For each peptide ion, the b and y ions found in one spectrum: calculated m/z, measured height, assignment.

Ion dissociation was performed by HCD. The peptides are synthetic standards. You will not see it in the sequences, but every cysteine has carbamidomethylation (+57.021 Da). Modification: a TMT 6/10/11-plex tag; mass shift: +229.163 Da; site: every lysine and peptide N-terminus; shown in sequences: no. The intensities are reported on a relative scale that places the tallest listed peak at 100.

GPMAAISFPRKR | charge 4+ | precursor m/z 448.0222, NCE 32
175.119 6 y1
287.192 26 b1
311.538 1 y5+++
340.549 4 y6+++
378.243 13 y7+++
384.244 6 b2
393.269 16 y4++
401.922 14 y8+++
425.601 6 y9+++
466.803 13 y5++
501.632 4 y11+++
510.319 100 y6++
515.285 40 b3
538.990 4 b11+++
566.861 51 y7++
586.322 61 b4
602.380 43 y8++
637.898 27 y9++
657.359 44 b5
703.419 5 y10++
770.443 2 b6
857.475 1 b7

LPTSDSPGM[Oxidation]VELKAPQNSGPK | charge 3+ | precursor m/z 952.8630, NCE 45
309.195 6 y4++
343.254 100 b1
376.276 24 y1
440.307 5 b2
473.328 56 y2
530.350 43 y3
541.355 9 b3
617.382 34 y4
628.387 8 b4
692.919 3 y9++
731.425 24 y5
743.414 53 b5
749.461 3 y10++
813.983 2 y11++
830.446 21 b6
859.484 8 y6
956.536 60 y7
984.520 11 b8
1027.573 21 y8
1384.831 2 y9

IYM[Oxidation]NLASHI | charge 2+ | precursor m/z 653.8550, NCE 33
269.161 72 y2
343.254 13 b1
356.193 35 y3
427.230 10 y4
506.318 6 b2
540.314 2 y5
588.308 18 b8++
654.357 100 y6
767.396 19 b4
880.480 13 b5
951.517 26 b6
964.456 2 y8
1038.549 31 b7

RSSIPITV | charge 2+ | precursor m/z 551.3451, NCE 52
118.086 32 y1
219.134 40 y2
337.213 16 b4++
385.740 41 b5++
473.303 16 b2
560.335 100 b3
673.419 43 b4
770.472 6 b5

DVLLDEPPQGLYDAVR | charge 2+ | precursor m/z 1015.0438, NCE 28
345.224 33 y3
444.266 33 b2
557.350 50 b3
670.434 33 b4
785.461 100 b5
914.503 83 b6
1115.584 83 y10
1244.627 50 y11

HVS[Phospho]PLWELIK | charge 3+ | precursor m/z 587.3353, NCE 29
245.184 3 y2++
301.726 2 y3++
317.152 1 b3++
367.229 5 b1
376.276 84 y1
422.220 28 b5++
459.287 7 y5++
489.360 100 y2
515.260 41 b6++
564.355 3 y7++
579.781 81 b7++
602.444 76 y3
633.296 2 b3
636.323 18 b8++
731.486 58 y4
843.433 38 b5
917.566 23 y5
1029.512 5 b6
1158.555 3 b7